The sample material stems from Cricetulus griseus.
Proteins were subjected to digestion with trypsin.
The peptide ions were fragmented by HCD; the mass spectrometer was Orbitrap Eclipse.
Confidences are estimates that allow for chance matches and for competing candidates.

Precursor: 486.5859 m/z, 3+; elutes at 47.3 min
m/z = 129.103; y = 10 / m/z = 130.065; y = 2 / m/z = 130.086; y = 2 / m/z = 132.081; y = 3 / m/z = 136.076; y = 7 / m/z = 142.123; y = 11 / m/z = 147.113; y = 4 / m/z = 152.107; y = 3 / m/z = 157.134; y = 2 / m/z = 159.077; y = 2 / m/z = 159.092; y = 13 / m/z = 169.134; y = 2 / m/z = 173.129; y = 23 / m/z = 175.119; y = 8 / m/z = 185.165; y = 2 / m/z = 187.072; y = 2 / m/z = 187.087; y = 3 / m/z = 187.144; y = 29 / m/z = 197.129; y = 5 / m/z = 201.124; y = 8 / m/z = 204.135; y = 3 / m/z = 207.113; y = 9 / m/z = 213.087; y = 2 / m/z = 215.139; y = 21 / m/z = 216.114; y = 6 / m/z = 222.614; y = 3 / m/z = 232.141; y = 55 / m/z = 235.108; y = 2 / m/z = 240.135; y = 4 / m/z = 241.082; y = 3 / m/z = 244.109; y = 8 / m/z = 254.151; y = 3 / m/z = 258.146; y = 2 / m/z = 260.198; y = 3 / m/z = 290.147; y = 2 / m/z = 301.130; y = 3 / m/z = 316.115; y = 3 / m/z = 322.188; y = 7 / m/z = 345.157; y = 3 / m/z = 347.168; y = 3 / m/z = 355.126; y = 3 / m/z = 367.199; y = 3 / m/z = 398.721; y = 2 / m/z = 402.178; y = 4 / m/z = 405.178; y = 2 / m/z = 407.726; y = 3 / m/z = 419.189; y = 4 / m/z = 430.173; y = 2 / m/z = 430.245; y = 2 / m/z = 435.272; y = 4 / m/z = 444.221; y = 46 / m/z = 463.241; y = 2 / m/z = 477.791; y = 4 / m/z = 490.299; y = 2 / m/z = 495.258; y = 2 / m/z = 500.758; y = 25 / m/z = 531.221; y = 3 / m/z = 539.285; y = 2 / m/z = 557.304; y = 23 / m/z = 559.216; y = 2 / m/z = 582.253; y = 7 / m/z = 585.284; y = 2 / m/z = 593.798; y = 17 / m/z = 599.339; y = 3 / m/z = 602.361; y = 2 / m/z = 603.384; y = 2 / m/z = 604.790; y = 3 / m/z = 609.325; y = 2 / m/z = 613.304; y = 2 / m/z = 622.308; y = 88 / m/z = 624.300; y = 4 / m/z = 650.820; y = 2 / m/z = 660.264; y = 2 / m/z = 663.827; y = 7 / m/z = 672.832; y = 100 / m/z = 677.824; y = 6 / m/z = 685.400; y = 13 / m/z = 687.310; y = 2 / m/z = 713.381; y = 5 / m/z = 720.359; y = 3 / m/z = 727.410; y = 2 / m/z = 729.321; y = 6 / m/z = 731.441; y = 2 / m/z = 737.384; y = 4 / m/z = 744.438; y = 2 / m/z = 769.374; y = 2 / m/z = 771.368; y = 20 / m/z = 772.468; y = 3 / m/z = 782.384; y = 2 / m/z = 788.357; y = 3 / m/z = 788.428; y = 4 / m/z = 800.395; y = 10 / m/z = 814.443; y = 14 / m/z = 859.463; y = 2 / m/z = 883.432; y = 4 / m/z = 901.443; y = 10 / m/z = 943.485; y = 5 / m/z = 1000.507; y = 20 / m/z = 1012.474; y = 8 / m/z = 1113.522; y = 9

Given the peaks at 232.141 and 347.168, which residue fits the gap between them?
Observed 115.027, residue mass 115.027, matched to aspartate (D).

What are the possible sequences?
1. ITGWGEEKLPDGR (99%)

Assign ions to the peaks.
159.077 internal-TG
159.092 immonium W
175.119 y1
187.072 internal-GE
187.144 a2
197.129 b2-H2O
213.087 internal-PD
215.139 b2
216.114 internal-GW-CO
222.614 y4++
232.141 y2
240.135 internal-EK-H2O
244.109 internal-GW
254.151 b3-H2O
258.146 internal-EK
301.130 internal-GWG
316.115 internal-GEE
345.157 internal-TGW
347.168 y3
398.721 y7-H2O++
402.178 internal-TGWG
407.726 y7++
430.173 internal-GWGE
444.221 y4
463.241 y8-H2O++
500.758 y9++
557.304 y5
585.284 y10-NH3++
593.798 y10++
613.304 y11-H2O++
622.308 y11++
663.827 y12-H2O++
672.832 y12++
685.400 y6
814.443 y7
883.432 b8-H2O
901.443 b8
943.485 y8
1000.507 y9
Apparently also in the isolation window: SLFEQYGK, 2+, precursor 486.25. Ions: y1 147.113, b2 201.124, y2 204.135, y3 367.199, y4 495.258, y5 624.300, y6 771.368